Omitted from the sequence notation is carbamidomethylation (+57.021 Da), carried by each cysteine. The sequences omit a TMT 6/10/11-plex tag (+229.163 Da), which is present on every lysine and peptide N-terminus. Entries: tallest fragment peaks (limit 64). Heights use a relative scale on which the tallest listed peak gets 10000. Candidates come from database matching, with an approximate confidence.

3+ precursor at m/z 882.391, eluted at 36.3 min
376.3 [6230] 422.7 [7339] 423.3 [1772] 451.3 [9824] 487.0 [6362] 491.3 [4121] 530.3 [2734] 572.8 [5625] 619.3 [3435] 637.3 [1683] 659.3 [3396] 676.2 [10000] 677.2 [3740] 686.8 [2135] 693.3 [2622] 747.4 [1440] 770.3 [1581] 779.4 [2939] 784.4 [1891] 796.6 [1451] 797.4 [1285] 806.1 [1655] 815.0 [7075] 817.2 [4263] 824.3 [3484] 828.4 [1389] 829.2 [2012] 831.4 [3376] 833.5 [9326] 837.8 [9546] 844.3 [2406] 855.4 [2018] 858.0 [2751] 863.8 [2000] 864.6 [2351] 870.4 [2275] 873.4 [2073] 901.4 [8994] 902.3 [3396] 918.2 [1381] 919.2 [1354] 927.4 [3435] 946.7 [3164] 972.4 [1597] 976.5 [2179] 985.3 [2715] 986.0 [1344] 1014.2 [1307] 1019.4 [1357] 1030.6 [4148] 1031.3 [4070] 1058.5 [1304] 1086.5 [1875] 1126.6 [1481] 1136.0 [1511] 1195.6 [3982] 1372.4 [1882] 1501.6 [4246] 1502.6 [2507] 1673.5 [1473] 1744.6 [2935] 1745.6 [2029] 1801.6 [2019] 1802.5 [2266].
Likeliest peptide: NSVEGDSTS[Phospho]DAEGDAGPAGQDK (0.80); or NSVEGDST[Phospho]SDAEGDAGPAGQDK (0.10); or NSVEGDS[Phospho]TSDAEGDAGPAGQDK (0.10)
From protein: Isoform 2 of TRAF3-interacting protein 1 (TRAF3IP1, Q8TDR0-2)
Protein positions: 351-372
Taxon: Homo sapiens
Neutral mass: 2644.151 Da
Assigned peaks for the leading candidate: [(376.3, "y1 +K"), (491.3, "y2 +D"), (619.3, "y3 +Q"), (676.2, "y4 +G"), (747.4, "y5 +A"), (422.7, "y6^2 +P"), (451.3, "y7^2 +G"), (972.4, "y8 +A"), (487.0, "y8^2"), (572.8, "y10^2 +GD"), (637.3, "y11^2 +E"), (864.6, "y15^2"), (1058.5, "y19^2"), (530.3, "b3 +NSV"), (659.3, "b4 +E"), (831.4, "b6 +GD"), (1019.4, "b8 +ST"), (1372.4, "b11 +S[Phospho]DA"), (686.8, "b11^2"), (1501.6, "b12 +E"), (1673.5, "b14 +GD"), (1744.6, "b15 +A"), (1801.6, "b16 +G"), (1014.2, "b19^2 +PAG"), (855.4, "y15-18^2"), (828.4, "b14-18^2"), (824.3, "b15-98^2"), (863.8, "b15-18^2"), (976.5, "b18-18^2"), (1086.5, "b21-98^2"), (1126.6, "y10-18 or b21-18^2"), (677.2, "y4+i"), (1502.6, "b12+i"), (1745.6, "b15+i"), (1802.5, "b16+i")]

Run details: Organism: Homo sapiens. Recorded for this sample: strain: HEK293T; material: cells; extract: phosphopeptide enrichment (Fe-NTA); fraction: 1. Proteolytic enzyme: trypsin. Instrument = Orbitrap Fusion Lumos; fragmentation = CID. MS2 resolution: low (0.5 m/z tolerance).